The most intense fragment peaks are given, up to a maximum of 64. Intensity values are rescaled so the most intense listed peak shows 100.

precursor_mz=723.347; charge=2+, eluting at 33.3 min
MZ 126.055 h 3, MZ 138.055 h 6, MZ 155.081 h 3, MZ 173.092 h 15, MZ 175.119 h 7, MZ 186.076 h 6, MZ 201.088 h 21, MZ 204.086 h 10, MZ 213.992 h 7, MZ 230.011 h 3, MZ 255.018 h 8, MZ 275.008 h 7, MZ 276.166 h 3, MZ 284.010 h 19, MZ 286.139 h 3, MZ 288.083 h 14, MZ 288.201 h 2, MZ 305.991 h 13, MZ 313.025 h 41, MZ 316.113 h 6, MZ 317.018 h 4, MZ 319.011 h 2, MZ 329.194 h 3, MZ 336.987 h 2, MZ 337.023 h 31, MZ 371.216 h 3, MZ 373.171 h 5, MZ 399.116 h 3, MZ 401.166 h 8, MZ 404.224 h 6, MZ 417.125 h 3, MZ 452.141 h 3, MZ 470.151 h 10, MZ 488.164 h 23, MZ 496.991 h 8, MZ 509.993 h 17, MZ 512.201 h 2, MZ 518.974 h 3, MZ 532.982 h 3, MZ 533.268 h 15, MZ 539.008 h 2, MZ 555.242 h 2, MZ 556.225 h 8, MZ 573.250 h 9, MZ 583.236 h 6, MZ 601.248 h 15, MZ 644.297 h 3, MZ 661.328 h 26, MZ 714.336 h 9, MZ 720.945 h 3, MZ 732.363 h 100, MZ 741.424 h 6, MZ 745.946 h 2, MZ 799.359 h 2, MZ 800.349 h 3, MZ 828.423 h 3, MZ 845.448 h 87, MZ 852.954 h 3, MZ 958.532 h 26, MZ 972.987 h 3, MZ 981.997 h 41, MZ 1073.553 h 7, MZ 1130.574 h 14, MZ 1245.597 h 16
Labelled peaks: y1 175.119, y2 276.166, y3 404.224, y4 533.268, y5 661.328, y6 732.363, y7 845.448, y8 958.532, y9 1073.553, y10 1130.574, y11 1245.597, b2 201.088, b3 316.113, b5 488.164, b6 601.248, b7 714.336, y5-NH3 644.297, y7-NH3 828.423, b5-H2O 470.151, b6-H2O 583.236, a2 173.092, a6 573.250, internal-GDI 286.139, internal-N[+0.9840]GD 288.083, internal-N[+0.9840]GDI 401.166, internal-EN[+0.9840]GD 417.125
Likeliest peptide: AEN[+0.9840]GDIIAQEQTR (prob. 99%)
Modified residues: deamidation on N3
Theoretical neutral mass: 1444.6794 Da
Intensity explained: 61%
Cleavages seen: 11 of 12
Taxon: Homo sapiens
Measured neutral mass: 1444.679 Da

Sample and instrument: The sample derives from Homo sapiens. Fragmentation: HCD.